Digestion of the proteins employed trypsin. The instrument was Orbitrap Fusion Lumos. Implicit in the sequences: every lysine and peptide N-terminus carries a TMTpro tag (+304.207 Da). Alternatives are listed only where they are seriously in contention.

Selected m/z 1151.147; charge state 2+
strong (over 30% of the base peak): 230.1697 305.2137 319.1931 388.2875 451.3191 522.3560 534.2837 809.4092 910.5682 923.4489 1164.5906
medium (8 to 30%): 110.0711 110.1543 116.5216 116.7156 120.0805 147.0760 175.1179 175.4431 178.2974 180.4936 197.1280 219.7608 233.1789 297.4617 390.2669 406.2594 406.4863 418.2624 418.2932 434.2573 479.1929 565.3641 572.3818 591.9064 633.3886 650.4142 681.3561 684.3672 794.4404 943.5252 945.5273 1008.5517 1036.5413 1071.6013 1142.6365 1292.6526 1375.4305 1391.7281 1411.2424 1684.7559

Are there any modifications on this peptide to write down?
No, none to report.

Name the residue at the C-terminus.
Lysine (K).

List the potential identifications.
NDFQNLQQVFLQAK
Probability correct: 99%

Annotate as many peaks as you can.
120.0805 -> F immonium, 305.2137 -> whole tag, 451.3191 -> y1+, 522.3560 -> y2+, 534.2837 -> b2+, 650.4142 -> y3+, 681.3561 -> b3+, 809.4092 -> b4+, 910.5682 -> y5+, 923.4489 -> b5+, 1036.5413 -> b6+, 1142.6365 -> precursor-NH3++, 1164.5906 -> b7+, 1292.6526 -> b8+, 1391.7281 -> b9+

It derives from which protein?
Collectin-12 (Colec12, Q8K4Q8), residues 239 to 252.

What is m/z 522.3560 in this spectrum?
The peak at m/z 522.3560 comes from y2+, that is, the last 2 residues (AK), charge 1+.

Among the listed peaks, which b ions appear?
b2, b3, b4, b5, b6, b7, b8 and b9.